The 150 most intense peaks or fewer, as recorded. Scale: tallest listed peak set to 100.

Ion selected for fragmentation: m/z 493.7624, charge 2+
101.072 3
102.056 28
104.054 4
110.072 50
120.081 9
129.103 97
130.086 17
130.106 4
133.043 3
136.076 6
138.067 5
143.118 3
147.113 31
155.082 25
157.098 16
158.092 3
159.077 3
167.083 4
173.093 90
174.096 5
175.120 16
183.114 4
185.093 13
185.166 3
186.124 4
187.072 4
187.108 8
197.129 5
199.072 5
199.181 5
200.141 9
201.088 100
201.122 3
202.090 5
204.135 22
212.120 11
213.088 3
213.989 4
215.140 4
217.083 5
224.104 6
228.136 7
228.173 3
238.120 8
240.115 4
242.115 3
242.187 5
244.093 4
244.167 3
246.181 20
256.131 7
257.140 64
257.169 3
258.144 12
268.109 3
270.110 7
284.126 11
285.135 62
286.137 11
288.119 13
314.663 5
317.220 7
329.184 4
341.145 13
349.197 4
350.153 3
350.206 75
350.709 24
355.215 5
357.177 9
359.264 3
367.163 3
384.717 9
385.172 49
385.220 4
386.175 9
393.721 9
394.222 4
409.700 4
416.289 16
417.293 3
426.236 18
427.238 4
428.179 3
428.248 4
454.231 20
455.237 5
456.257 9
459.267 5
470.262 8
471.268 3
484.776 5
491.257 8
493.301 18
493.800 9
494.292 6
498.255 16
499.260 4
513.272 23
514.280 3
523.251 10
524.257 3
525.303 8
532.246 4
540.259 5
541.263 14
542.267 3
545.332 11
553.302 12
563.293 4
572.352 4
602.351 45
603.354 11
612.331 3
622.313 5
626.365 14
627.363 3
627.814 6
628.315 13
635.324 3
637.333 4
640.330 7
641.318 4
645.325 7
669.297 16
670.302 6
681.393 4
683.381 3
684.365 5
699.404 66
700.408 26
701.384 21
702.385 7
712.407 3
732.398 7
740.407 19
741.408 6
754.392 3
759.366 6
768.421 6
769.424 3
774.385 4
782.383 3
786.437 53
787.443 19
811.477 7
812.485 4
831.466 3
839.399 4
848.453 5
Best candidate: AESPGEGIVK (confidence 0.99)
Modified residues: none; Monoisotopic mass: 985.5080 Da; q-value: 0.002; Protein match: UspA domain-containing protein (DPMN_016795, A0A9D4S5V4); Protein positions: 105-114; Neutral mass: 985.510 Da; Cleavage: one end was not made by the enzyme; Order not shown by the fragments: A1-E2
Fragment matches: 147.11 y1; 246.18 y2; 359.26 y3; 416.29 y4; 545.33 y5; 602.35 y6; 699.40 y7; 350.21 y7++; 786.44 y8; 393.72 y8++; 201.09 b2; 288.12 b3; 385.17 b4; 129.10 y1-H2O; 130.09 y1-NH3; 228.17 y2-H2O; 681.39 y7-H2O; 768.42 y8-H2O; 384.72 y8-H2O++; 270.11 b3-H2O; 367.16 b4-H2O; 173.09 a2; 357.18 a4; 155.08 PG internal; 157.10 SP-CO internal; 159.08 GE-CO internal; 167.08 SP-H2O internal; 185.09 SP internal; 187.07 GE internal; 199.07 ES-H2O internal; 217.08 ES internal; 224.10 SPG-H2O internal; 242.12 SPG internal; 244.09 GEG internal; 284.13 PGE internal; 341.15 PGEG internal; 454.23 PGEGI internal; 553.30 PGEGIV internal; 102.06 immonium E; 130.11 y1-H2O iso1; 174.10 a2 iso1; 202.09 b2 iso1; 350.71 y7++ iso1; 385.22 y8-H2O++ iso1; 386.18 b4 iso1; 394.22 y8++ iso1; 417.29 y4 iso1; 455.24 PGEGI internal iso1; 603.35 y6 iso1; 700.41 y7 iso1; 769.42 y8-H2O iso1; 787.44 y8 iso1

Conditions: The sample analysed here came from Dreissena rostriformis bugensis. Quagga mussels (Dreissena bugensis) were exposed for nine days to microplastic particles of polyamide, polyethylene terephthalate, polystyrene or polylactic acid, or to ground mussel shell as a natural particle control. Behaviour, antioxidant enzyme activity and the digestive gland proteome were compared between exposure groups. Experimental condition: material: digestive gland. The protease used was trypsin. The data come from Q Exactive HF-X.